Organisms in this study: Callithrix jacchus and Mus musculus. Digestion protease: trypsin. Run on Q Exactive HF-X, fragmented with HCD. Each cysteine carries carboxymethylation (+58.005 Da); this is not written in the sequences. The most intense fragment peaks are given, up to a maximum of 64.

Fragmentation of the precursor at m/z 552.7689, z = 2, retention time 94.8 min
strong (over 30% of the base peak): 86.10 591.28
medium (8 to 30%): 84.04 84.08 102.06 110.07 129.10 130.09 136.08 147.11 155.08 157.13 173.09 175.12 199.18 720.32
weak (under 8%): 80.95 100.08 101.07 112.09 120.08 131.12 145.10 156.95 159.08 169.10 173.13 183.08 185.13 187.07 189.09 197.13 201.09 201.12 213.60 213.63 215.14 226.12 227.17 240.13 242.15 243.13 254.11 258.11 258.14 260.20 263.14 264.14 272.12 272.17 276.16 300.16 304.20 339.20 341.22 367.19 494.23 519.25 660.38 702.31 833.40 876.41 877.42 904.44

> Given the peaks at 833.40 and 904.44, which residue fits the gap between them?
A difference of 71.04 is observed; it matches alanine (A), residue mass 71.04.

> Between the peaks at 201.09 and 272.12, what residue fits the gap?
Observed 71.03, residue mass 71.04, matched to alanine (A).

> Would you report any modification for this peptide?
None to report.

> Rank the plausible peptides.
EAALEPSMEK
Assignment confidence: 90%

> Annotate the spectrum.
84.04 -> imm E-H2O, 84.08 -> imm K-NH3, 86.10 -> imm L/I, 102.06 -> a(1), 129.10 -> y(1)-H2O, 130.09 -> y(1)-NH3, 147.11 -> y(1), 157.13 -> int AL-CO, 173.09 -> a(2), 183.08 -> b(2)-H2O, 185.13 -> int AL, 201.09 -> b(2), 215.14 -> int LE-CO, 243.13 -> int LE, 254.11 -> b(3)-H2O, 258.14 -> y(2)-H2O, 272.12 -> b(3), 276.16 -> y(2), 367.19 -> b(4)-H2O, 494.23 -> y(4), 591.28 -> y(5), 702.31 -> y(6)-H2O, 720.32 -> y(6), 833.40 -> y(7), 904.44 -> y(8)

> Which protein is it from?
Growth hormone-inducible transmembrane protein (Ghitm, Q91VC9, Mus musculus), residues 65 to 74; the same sequence is also encoded elsewhere (other genes: 1).

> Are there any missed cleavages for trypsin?
Zero.

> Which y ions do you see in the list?
y1, y2, y4, y5, y6, y7 and y8.